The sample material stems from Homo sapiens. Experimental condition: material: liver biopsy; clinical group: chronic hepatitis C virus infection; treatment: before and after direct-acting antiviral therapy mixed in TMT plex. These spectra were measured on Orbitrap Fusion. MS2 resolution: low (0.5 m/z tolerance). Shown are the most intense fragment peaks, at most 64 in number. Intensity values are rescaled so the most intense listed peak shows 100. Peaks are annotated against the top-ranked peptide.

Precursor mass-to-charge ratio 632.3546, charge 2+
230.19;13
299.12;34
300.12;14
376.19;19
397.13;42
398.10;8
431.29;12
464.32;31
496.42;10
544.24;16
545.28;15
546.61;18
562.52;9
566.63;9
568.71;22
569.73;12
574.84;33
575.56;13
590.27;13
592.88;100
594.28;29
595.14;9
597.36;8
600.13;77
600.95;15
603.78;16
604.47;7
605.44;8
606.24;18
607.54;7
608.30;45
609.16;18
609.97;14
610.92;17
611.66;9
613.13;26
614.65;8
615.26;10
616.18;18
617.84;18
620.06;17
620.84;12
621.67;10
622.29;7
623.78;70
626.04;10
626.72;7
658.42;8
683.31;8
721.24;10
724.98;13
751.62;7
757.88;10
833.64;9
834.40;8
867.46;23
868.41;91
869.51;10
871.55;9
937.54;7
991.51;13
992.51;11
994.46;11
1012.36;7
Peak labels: no assignments
Rank 1: unknown